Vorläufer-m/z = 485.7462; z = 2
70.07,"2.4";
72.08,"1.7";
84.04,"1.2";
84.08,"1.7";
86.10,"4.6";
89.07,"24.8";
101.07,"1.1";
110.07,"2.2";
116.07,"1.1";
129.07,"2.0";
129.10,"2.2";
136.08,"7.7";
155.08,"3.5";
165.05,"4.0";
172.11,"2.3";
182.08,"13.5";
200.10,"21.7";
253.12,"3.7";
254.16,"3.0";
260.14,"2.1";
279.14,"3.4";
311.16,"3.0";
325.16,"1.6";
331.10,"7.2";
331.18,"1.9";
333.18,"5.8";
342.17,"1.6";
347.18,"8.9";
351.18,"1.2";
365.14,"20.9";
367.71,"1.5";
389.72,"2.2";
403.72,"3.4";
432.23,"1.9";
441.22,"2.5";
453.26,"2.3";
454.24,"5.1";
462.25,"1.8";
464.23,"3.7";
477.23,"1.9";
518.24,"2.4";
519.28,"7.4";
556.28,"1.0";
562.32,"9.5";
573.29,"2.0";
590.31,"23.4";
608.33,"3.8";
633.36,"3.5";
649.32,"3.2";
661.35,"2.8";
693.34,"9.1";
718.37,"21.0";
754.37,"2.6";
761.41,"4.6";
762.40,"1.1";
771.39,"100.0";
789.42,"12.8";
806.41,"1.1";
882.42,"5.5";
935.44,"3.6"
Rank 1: AQPRHAGAY
Chance of being right: 0.99
Other contenders: nothing close
Mods: none; Formula: C42H63N15O12; Monoisotopic mass: 969.4781 Da; Error: -0.2 ppm; Bond coverage: 6 of 8; Organism: Homo sapiens; Residues the ladder does not order: A1-Q2, P3-R4
Labelled peaks:
m/z 182.08: y1+ +Y
m/z 253.12: y2+ +A
m/z 518.24: y5+ +HAG
m/z 771.39: y7+ +PR
m/z 200.10: b2+ +AQ
m/z 453.26: b4+ +PR
m/z 590.31: b5+ +H
m/z 661.35: b6+ +A
m/z 331.18: b6++
m/z 718.37: b7+ +G
m/z 789.42: b8+ +A
m/z 754.37: y7-NH3+
m/z 882.42: y8-NH3+
m/z 573.29: b5-NH3+
m/z 351.18: b7-NH3++
m/z 172.11: a2+
m/z 562.32: a5+
m/z 633.36: a6+
m/z 761.41: a8+
m/z 477.23: parent-NH3++
m/z 129.07: internal AG
m/z 254.16: internal PR
m/z 462.25: internal PRHA
m/z 519.28: internal QPRH
m/z 70.07: immonium P
m/z 84.04: immonium Q-NH3
m/z 101.07: immonium Q
m/z 110.07: immonium H
m/z 136.08: immonium Y

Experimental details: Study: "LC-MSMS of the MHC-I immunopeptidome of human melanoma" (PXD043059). Taxon: Homo sapiens. Conditions of this sample: extract: MHC class I immunoprecipitated peptides. The workflow contained no protease digestion step. The instrument was orbitrap.